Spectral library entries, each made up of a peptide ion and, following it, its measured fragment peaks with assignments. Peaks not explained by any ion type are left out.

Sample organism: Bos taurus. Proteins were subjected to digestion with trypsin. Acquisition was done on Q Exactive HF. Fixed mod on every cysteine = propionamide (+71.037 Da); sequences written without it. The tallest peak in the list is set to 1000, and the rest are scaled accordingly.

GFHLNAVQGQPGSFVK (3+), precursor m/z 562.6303
120.0809 ... 301 = imm F
129.1023 ... 489 = y1-H2O
130.0865 ... 250 = y1-NH3
147.1125 ... 395 = y1
314.1450 ... 174 = internal QGQ
317.6800 ... 285 = y6++
342.1566 ... 102 = b3
389.1820 ... 111 = internal PGSF
413.2138 ... 121 = internal NAVQ
488.2499 ... 140 = internal PGSFV
537.3017 ... 141 = y5
569.2826 ... 140 = b5
634.3555 ... 1000 = y6
640.3206 ... 661 = b6
739.3842 ... 344 = b7
819.4348 ... 211 = y8
867.4542 ... 121 = b8
930.4662 ... 153 = y9-NH3
Confidence: very strong